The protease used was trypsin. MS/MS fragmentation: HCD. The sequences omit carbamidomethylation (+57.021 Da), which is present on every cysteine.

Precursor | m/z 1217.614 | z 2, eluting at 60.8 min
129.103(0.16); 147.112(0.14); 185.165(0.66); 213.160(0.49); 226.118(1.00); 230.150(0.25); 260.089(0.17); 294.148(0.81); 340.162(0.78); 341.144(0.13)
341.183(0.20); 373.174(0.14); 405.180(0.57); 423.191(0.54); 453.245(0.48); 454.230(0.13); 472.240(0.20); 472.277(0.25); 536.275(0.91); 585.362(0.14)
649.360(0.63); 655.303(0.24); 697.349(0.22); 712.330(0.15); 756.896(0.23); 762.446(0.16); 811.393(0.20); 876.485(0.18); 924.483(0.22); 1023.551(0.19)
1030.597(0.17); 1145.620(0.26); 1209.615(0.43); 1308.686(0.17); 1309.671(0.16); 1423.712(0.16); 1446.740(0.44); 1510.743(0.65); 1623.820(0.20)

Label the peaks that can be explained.
147.112,y(1)
294.148,y(2)
423.191,y(3)
536.275,y(4)
649.360,y(5)
762.446,y(6)
876.485,y(7)
1023.551,y(8)
1209.615,y(10)
1308.686,y(11)
1423.712,y(12)
1510.743,y(13)
1623.820,y(14)
213.160,b(2)
472.240,b(5)
697.349,b(7)
811.393,b(8)
924.483,b(9)
129.103,y(1)-18
230.150,y(2)-64
405.180,y(3)-18
472.277,y(4)-64
585.362,y(5)-64
1030.597,y(9)-64
1145.620,y(10)-64
1446.740,y(13)-64
454.230,b(5)-18
185.165,a(2)
226.118,int(PQ)
260.089,int(SGD)
340.162,int(PQN)
341.144,int(DPQ)
373.174,int(LSGD)
453.245,int(PQNL)
655.303,int(PQNLSD)

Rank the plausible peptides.
VLSGDPQNLSDVDAFNLLLEM[Oxidation]K
Probability correct: 99%

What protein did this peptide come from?
TraB domain-containing protein (TRABD, Q9H4I3, Homo sapiens), residues 29 to 50.